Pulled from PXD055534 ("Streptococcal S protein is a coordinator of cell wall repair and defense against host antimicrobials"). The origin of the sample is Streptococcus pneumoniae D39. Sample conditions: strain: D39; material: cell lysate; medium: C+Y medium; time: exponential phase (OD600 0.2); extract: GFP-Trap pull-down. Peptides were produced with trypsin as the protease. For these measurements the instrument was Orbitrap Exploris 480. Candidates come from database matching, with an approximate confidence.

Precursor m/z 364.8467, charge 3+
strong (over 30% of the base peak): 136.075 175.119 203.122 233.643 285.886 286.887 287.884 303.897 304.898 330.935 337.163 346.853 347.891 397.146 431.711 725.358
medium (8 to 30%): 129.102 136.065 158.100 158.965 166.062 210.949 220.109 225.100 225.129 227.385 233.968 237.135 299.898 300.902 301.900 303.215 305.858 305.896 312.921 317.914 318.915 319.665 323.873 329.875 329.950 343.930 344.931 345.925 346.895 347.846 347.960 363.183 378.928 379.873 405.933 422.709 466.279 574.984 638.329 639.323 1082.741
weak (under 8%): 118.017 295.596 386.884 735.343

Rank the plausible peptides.
- MVHSGDYKR [99%]

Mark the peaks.
  136.075 imm Y
  175.119 y1
  203.122 a2
  225.129 y3-NH3++
  233.643 y3++
  303.215 y2
  319.665 y5++
  363.183 y6++
  397.146 internal HSGD
  422.709 y7-H2O++
  431.711 y7++
  466.279 y3
  638.329 y5
  725.358 y6

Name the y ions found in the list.
y1, y2, y3, y5, y6 and y7.

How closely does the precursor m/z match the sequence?
That is an error of +0.1 ppm, since the calculated m/z is 364.8467.

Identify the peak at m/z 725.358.
m/z 725.358 is y6: the last 6 residues (SGDYKR), charge 1+.

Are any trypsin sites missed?
1 (after K8).